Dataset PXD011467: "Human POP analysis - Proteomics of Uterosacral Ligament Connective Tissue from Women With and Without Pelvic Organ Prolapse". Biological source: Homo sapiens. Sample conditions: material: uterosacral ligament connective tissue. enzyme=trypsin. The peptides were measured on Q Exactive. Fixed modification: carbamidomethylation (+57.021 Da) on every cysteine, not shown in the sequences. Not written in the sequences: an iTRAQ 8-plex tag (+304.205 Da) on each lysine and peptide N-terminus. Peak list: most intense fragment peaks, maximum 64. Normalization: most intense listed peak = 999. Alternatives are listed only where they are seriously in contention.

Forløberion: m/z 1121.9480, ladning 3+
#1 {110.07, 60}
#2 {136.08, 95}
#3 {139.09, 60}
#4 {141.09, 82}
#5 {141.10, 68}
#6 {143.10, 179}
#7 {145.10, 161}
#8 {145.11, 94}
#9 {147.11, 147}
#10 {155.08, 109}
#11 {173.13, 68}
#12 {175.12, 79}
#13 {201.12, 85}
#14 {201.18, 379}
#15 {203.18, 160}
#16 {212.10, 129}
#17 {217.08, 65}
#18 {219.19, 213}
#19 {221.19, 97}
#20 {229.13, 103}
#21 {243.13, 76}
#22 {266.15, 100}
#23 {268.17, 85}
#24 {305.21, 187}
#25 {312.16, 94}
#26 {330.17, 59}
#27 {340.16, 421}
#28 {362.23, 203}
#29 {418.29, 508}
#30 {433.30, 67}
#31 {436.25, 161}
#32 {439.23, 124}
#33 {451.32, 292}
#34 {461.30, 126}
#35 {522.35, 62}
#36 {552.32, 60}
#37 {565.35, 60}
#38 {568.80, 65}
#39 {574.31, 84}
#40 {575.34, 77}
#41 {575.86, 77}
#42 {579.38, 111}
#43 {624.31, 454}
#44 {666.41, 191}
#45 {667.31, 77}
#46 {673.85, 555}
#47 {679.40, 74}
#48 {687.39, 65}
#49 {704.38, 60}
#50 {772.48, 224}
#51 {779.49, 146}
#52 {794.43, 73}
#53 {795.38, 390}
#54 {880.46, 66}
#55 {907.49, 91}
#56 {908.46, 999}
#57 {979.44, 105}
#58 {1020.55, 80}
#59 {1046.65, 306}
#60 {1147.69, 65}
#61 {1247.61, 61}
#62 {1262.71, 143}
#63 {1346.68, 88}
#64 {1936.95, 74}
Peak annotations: 908.46 b5, 340.16 int(PNQ), 795.38 b4, 1046.65 y8, 451.32 y1, 666.41 y4, 305.21 intact tag, 436.25 b1, 779.49 y5, 1262.71 y10, 439.23 int(PNQV), 579.38 y3, 312.16 int(LES-18), 1346.68 b9, 268.17 int(PGI), 667.31 b3, 679.40 y11-18^2+, 433.30 y1-18, 880.46 a5, 1147.69 y9, 522.35 y2, 1247.61 b8, 552.32 int(PNQVL), 565.35 y9-18^2+, 330.17 int(LES)
Putative IDs:
  MCAQLPNQVLESISIIDTPGILSGAK - confident
PTMs: only the fixed ones; Formula: C133[13C]14H251N37[15N]2O45S2; Monoisotopic mass: 3362.8403 Da; Error: -5.4 ppm; Protein match: EH domain-containing protein 2 (EHD2, Q9NZN4); Protein's organism: Homo sapiens; Neutral mass: 3362.822 Da; Residues the ladder does not order: C2-A3, P6-Q8, L10-I16, P19-I21